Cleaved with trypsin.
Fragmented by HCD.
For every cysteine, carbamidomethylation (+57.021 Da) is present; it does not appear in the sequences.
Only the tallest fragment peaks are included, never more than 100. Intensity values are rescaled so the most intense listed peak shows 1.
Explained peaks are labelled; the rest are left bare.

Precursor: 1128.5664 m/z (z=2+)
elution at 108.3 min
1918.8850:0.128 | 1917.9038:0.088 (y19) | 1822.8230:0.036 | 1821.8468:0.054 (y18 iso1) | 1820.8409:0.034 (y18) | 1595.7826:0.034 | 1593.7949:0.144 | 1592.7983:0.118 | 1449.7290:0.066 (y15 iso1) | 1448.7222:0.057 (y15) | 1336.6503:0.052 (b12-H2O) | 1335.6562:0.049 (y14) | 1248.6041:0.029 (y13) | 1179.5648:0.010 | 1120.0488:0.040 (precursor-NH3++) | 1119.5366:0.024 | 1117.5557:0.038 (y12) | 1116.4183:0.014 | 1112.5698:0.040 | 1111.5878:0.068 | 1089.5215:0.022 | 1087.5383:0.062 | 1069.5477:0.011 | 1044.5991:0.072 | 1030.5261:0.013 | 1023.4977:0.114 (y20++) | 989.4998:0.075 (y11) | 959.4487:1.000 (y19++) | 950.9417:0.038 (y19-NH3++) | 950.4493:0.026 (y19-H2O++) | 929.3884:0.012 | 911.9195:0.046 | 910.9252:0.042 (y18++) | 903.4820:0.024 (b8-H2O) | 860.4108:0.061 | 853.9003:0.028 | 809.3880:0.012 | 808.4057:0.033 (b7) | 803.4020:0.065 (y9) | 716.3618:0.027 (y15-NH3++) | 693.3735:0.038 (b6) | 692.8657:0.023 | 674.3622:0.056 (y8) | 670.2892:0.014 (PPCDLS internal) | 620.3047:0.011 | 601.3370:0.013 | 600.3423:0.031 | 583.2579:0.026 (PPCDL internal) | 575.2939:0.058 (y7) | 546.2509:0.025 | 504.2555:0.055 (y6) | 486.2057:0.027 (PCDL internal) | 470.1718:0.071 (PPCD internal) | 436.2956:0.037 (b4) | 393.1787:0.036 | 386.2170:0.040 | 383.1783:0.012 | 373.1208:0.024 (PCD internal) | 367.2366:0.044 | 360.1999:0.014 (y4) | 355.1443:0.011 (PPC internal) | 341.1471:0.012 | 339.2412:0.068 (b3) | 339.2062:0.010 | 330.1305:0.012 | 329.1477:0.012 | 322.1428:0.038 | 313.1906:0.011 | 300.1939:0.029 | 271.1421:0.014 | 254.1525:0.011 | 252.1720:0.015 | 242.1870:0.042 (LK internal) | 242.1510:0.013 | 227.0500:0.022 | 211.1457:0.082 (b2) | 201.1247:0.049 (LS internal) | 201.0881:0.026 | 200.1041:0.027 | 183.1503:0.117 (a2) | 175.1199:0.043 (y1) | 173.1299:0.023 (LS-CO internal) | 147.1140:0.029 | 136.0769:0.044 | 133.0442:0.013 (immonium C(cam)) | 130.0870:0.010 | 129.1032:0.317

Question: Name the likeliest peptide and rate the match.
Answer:
* PLKPPCDLSMQSVEVAGSGGAR (0.99)